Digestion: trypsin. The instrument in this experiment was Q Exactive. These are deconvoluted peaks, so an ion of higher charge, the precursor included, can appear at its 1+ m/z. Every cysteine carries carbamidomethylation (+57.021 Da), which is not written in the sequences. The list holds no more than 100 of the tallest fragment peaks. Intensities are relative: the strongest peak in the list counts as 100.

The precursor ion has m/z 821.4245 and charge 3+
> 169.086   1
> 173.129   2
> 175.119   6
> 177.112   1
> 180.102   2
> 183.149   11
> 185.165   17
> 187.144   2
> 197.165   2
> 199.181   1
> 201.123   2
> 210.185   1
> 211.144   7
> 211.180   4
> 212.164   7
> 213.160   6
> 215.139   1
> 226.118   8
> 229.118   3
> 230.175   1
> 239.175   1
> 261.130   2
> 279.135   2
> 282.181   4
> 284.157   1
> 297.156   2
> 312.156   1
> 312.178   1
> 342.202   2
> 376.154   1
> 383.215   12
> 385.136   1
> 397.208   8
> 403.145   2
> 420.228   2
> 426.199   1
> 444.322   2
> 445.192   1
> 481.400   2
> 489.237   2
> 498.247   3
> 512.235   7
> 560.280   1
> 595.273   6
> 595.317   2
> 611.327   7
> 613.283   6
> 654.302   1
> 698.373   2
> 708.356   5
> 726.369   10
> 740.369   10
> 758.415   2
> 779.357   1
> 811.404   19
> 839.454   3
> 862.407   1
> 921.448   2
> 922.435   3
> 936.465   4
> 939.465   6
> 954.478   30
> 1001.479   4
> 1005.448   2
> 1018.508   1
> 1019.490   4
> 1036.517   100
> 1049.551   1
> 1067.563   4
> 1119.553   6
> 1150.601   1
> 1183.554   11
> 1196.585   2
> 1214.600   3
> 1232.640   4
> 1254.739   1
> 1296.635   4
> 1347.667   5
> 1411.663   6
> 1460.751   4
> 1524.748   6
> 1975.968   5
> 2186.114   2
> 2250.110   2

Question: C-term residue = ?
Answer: Arginine, written R.

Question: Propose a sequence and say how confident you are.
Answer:
#1 IVPLADDTILDLM[+15.9949]PQAEIDAHR (99%)

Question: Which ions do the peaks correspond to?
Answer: y1+ at 175.119 | internal PL-CO at 183.149 | a2+ at 185.165 | internal TI-CO at 187.144 | internal LD-CO at 201.123 | internal PL at 211.144 | b2+ at 213.160 | internal TI at 215.139 | internal PQ at 226.118 | internal LD at 229.118 | internal PLA at 282.181 | internal PQA at 297.156 | y2+ at 312.178 | internal ILD at 342.202 | internal DLM[+15.9949] at 376.154 | y3+ at 383.215 | internal PLAD at 397.208 | internal ADDT at 403.145 | internal PQAE at 426.199 | internal DDTI at 445.192 | internal LDLM[+15.9949] at 489.237 | y4+ at 498.247 | internal PLADD at 512.235 | y5+ at 611.327 | internal PLADDT at 613.283 | y6+ at 740.369 | y7+ at 811.404 | y8-H2O+ at 921.448 | y8-NH3+ at 922.435 | y8+ at 939.465 | y9-H2O+ at 1018.508 | y9-NH3+ at 1019.490 | y9+ at 1036.517 | y10-CH4SO+ at 1119.553 | y10+ at 1183.554 | y11-CH4SO+ at 1232.640 | y11+ at 1296.635 | y12-CH4SO+ at 1347.667 | y12+ at 1411.663 | y13-CH4SO+ at 1460.751 | y13+ at 1524.748 | y18-CH4SO+ at 1975.968 | y20-CH4SO+ at 2186.114 | y20+ at 2250.110

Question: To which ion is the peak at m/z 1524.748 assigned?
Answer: At m/z 1524.748: y13+, corresponding to the last 13 residues (LDLMPQAEIDAHR), charge 1+.

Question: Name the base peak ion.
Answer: The annotation at m/z 1036.517 is y9+, which stands for the last 9 residues (PQAEIDAHR), charge 1+.

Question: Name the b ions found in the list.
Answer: b2.